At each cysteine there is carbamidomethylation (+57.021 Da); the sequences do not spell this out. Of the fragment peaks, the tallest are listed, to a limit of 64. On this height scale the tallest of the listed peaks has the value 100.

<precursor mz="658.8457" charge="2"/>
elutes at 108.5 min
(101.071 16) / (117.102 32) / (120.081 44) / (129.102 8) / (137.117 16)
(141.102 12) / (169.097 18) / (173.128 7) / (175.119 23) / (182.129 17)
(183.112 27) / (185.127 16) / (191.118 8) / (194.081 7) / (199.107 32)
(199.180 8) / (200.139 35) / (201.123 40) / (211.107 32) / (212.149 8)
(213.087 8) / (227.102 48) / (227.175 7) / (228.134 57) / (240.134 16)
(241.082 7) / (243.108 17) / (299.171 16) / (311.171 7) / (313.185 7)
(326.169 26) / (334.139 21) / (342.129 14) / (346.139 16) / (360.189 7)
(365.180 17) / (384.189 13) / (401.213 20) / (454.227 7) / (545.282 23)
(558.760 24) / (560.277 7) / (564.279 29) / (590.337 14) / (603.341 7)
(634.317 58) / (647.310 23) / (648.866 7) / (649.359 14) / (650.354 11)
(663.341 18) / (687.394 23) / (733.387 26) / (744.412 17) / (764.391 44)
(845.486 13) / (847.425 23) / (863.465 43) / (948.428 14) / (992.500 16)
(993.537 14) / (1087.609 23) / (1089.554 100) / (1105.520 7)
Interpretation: VQPEVTVYPER
Certainty: 99%
Also possible: none close
Modified residues: none | Precursor error: -0.3 ppm | Explained intensity: 38% | Neutral mass: 1315.677 Da | Order not fixed by the main ion series: V1-Q2, P9-E10
Matched peaks: y9 1089.554 | b2 228.134 | y6 764.391 | y7 863.465 | a2 200.139 | b2-NH3 211.107 | y4 564.279 | internal-PEV 326.169 | y1 175.119 | y9²⁺ 545.282 | y3 401.213 | y5 663.341 | y8 992.500 | immonium Q 101.071 | y3-NH3 384.189 | b4 454.227 | internal-VYP 360.189

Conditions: The origin of the sample is Homo sapiens. The sample: material: formalin-fixed paraffin-embedded tumor tissue; clinical group: diffuse large B-cell lymphoma; mixed: patient tumor and super-SILAC cell line standard; extract: tryptic peptides, strong anion exchange fractionation. Protease used: trypsin. Tandem mass spectra were obtained by HCD.